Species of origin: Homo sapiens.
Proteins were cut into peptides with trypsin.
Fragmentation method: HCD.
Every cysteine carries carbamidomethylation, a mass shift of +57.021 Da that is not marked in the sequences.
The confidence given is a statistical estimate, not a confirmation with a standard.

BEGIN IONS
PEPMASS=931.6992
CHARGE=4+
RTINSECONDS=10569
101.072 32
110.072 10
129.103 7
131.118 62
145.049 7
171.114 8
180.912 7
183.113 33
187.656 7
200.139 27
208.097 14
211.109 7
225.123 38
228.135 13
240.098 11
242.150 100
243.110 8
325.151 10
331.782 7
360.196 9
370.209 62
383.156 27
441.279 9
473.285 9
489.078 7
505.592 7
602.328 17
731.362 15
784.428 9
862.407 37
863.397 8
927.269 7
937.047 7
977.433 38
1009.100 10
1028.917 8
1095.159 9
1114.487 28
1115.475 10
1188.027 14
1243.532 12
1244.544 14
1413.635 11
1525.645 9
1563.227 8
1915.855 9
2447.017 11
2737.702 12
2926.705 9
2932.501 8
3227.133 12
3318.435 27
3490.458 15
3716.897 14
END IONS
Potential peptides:
#1 LQQVNGLGQGLIQSAGKDCDVQ[Deamidated]GLEHDMEEINAR - tentative
#2 LQQVN[Deamidated]GLGQGLIQSAGKDCDVQGLEHDMEEINAR - doubtful
Fragment matches (best match): 360.196 y(3), 473.285 y(4), 602.328 y(5), 731.362 y(6), 862.407 y(7), 977.433 y(8), 1114.487 y(9), 1243.532 y(10), 1413.635 y(12), 1188.027 y(21)^2, 242.150 b(2), 370.209 b(3), 1525.645 y(13)-NH3, 225.123 b(2)-NH3, 171.114 int GL, 200.139 int QV-CO, 228.135 int QV, 243.110 int GQG, 101.072 imm(Q), 110.072 imm(H), 1244.544 y(10) 13C